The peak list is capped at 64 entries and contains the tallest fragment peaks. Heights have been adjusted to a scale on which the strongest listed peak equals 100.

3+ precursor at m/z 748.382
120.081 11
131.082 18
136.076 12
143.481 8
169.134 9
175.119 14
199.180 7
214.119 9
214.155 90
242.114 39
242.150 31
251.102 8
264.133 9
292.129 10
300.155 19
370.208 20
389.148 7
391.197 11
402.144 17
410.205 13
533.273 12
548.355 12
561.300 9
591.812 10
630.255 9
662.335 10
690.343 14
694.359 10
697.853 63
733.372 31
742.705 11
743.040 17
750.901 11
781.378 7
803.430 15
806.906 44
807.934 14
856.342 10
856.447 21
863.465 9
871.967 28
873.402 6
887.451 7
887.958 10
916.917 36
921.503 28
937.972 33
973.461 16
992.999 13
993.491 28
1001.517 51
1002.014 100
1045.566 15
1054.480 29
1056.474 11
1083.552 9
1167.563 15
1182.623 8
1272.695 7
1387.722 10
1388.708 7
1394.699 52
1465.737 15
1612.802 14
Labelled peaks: 175.119 is y1 +R, 561.300 is y5, 690.343 is y6 +E, 803.430 is y7 +I, 1045.566 is y9 +NK, 1272.695 is y11 +NI, 1387.722 is y12 +D, 694.359 is y12^2+, 750.901 is y13^2+ +I, 871.967 is y15^2+ +EL, 921.503 is y16^2+ +V, 1001.517 is y17^2+ +C[+57.0215], 242.114 is b2 +[+26.0157]-SQ, 402.144 is b3 +C[+57.0215], 630.255 is b5 +VE, 992.999 is y17-NH3^2+, 214.119 is a2, 742.705 is p-NH3^3+, 300.155 is internal EGL, 389.148 is internal C[+57.0215]VE, 743.040 is p-NH3^3+ M+1, 1002.014 is y17^2+ M+1
Top candidate: [+26.0157]-SQC[+57.0215]VELIDNINKIESEGLR, probability 65%
Neutral mass: 2242.124 Da

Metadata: Source species: Caenorhabditis elegans. Digested with trypsin. Data acquired on Orbitrap Ascend.